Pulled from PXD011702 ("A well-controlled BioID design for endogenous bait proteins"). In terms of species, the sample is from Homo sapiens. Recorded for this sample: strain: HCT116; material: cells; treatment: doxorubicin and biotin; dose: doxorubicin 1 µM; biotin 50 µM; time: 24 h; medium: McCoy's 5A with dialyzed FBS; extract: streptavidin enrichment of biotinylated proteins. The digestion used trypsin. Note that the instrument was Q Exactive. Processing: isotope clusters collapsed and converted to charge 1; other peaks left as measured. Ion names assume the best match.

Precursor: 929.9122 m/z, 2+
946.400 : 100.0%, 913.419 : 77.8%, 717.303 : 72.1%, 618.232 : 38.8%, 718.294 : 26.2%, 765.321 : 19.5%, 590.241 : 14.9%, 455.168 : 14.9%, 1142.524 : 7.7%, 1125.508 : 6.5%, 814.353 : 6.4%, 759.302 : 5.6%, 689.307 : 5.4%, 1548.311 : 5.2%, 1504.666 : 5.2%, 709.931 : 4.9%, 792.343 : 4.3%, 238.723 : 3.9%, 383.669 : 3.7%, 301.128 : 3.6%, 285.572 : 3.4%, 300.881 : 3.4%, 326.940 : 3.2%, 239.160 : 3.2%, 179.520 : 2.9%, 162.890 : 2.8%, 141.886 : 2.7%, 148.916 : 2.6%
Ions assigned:
946.400: y9
913.419: b8
717.303: b6
618.232: b5
590.241: a5
455.168: b4
1142.524: y11
1125.508: y11-NH3
814.353: b7
689.307: a6
301.128: HY internal
Best match: MADHYVPVPGGPNNNNY
Estimated probability: 90%
Lower-ranked matches: none in contention
Mods: none
Explained intensity: 77%
Observed mass: 1857.810 Da
Peptide ends: one end was not made by the enzyme
Residues whose order the peaks leave open: M1-H4, P9-Y17